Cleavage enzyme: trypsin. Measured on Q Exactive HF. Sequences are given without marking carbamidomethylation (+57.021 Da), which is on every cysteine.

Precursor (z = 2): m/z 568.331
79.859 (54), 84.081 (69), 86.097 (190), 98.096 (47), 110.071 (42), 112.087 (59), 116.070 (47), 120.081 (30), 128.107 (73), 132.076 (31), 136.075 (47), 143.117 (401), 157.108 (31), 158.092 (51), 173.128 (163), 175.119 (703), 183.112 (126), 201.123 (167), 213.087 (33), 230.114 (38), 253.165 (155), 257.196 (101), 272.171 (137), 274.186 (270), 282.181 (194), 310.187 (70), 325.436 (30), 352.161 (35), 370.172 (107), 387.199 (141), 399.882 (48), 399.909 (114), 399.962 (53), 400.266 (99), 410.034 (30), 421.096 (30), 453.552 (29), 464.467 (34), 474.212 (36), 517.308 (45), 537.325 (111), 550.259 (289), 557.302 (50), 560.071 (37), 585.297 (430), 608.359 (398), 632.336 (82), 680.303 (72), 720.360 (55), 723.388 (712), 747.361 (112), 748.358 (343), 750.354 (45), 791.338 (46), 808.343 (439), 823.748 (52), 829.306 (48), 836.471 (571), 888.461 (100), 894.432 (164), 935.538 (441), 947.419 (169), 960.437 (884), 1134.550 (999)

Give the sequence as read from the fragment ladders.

The neutral mass is 1134.647 Da for the 2+ precursor at m/z 568.331.

The y series is read from the C-terminus and starts from water plus a proton (19.018):
y1 175.119: +156.101 = R
y2 272.171: +97.052 = P
y3 400.266: +128.095 = K
y4 537.325: +137.059 = H
y5 608.359: +71.034 = A
y6 723.388: +115.029 = D
y7 836.471: +113.083 = L/I
y8 935.538: +99.067 = V
Last y ion to whole peptide (MH+): 200.12 = a gap (could be L/I + S, or T + V, in either order)

From these steps alone: (200.12 Da)VLDAHKPR. I and L are not distinguished.

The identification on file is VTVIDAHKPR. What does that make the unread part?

The gap of 200.12 is VT, calculated 200.116.
Peptide mass: 1134.651 Da (calculated).

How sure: almost certain, 99%
Ion assignments: 723.388 [y6]; 175.119 [y1]; 836.471 [y7]; 935.538 [y8]; 608.359 [y5]; 282.181 [b3-H2O]; 86.097 [imm L/I]; 201.123 [b2]; 173.128 [a2]; 272.171 [y2]; 183.112 [b2-H2O]; 537.325 [y4]; 400.266 [y3]; 84.081 [imm K-NH3]; 112.087 [imm R-NH3]; 158.092 [y1-NH3]; 110.071 [imm H]; 157.108 [y1-H2O]